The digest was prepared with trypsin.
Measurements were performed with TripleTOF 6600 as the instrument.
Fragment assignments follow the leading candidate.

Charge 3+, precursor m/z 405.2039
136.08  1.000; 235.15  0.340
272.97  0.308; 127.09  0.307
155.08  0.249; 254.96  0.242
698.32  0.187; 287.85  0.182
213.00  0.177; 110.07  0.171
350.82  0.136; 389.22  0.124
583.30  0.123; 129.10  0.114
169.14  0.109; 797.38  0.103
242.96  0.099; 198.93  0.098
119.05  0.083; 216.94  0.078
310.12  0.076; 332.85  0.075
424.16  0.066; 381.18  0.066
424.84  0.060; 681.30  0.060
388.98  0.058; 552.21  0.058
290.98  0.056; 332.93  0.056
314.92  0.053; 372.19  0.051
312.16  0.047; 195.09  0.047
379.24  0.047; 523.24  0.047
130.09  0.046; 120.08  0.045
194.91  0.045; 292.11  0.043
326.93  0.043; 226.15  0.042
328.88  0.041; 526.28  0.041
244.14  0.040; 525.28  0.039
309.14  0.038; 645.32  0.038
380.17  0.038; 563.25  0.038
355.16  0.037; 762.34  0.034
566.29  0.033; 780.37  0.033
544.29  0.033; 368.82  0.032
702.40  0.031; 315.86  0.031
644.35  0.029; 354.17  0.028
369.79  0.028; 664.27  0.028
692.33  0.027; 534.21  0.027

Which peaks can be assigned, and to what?
  136.08 immonium Y
  235.15 a2
  698.32 y6
  110.07 immonium H
  389.22 y3
  583.30 y5
  129.10 y1-H2O
  797.38 y7
  681.30 y6-NH3
  372.19 y3-NH3
  130.09 y1-NH3
  526.28 y4
  380.17 int(HNQ)
  780.37 y7-NH3

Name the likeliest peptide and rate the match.
1) YVGPVDGHNQK, probability 99%

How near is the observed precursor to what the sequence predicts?
Expected m/z 405.2035; deviation +0.9 ppm.